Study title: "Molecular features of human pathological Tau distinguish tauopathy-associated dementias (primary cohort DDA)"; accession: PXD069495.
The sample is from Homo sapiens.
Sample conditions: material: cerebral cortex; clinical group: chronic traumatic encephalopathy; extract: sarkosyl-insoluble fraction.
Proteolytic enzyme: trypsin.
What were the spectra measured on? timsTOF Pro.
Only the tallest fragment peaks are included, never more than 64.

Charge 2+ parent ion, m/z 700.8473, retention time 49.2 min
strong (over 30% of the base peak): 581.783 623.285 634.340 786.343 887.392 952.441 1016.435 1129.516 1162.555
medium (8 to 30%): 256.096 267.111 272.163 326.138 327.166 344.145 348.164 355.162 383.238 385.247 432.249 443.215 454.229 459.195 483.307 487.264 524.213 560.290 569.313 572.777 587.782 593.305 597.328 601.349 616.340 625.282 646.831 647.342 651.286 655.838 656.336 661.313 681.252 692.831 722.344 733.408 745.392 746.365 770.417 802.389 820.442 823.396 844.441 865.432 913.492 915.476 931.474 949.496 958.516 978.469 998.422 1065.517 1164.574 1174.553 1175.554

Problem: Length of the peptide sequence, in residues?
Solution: 12 amino acid residues.

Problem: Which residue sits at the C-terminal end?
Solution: R, arginine.

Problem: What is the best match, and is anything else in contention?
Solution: SAIIETYVM[Oxidation]DSR
Confidence: near certain, 99%

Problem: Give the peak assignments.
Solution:
  524.21 y4
  623.29 y5
  786.34 y6
  887.39 y7
  1016.44 y8
  1129.52 y9
  272.16 b3
  385.25 b4
  722.34 y6-CH4SO
  823.40 y7-CH4SO
  952.44 y8-CH4SO
  998.42 y8-H2O
  1065.52 y9-CH4SO
  597.33 b6-H2O
  1162.56 b11-CH4SO

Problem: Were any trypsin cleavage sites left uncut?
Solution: None present.

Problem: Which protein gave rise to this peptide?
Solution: GRIP1-associated protein 1 (GRIPAP1, Q4V328), residues 747 to 758.

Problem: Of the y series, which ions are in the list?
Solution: y4, y5, y6, y7, y8 and y9.